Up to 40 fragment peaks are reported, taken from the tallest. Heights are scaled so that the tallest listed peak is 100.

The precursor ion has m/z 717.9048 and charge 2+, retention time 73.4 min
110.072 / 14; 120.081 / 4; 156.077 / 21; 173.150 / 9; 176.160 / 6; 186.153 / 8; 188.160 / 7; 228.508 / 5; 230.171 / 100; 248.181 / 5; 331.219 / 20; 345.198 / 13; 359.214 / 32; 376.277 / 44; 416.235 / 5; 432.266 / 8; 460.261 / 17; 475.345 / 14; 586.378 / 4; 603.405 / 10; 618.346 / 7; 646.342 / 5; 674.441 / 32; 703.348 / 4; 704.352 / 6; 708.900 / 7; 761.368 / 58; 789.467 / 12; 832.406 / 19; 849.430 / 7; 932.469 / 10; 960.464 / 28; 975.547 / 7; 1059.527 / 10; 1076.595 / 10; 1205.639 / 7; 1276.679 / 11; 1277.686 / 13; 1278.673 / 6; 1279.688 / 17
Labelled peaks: y1 376.277; y2 475.345; y3 603.405; y4 674.441; y5 789.467; y6 975.547; y7 1076.595; b1 359.214; b2 460.261; b3 646.342; b4 761.368; b5 832.406; b6 960.464; b7 1059.527; y3-NH3 586.378; a1 331.219; a2 432.266; a3 618.346; a6 932.469; prec-H2O++ 708.900; tag ion 230.171
First choice: [TMT6plex]-ETWDAQVK[TMT6plex] (prob. 99%)
Modified residues: a TMT 6/10/11-plex tag on the N-terminus and a TMT 6/10/11-plex tag on K8
Elemental formula: C59[13C]8H105N13[15N]2O19
Theoretical neutral mass: 1433.7920 Da
Mass error: +2.1 ppm
Source protein: Delta(7)-sterol 5(6)-desaturase ERG3 (ERG3, P32353)
Location: 330-337
Organism: Saccharomyces cerevisiae
Precursor neutral mass: 1433.795 Da
Order not shown by the fragments: none

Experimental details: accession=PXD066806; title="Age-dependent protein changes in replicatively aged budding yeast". Taxon: Saccharomyces cerevisiae. The peptides result from digestion with trypsin. Instrument: Q Exactive.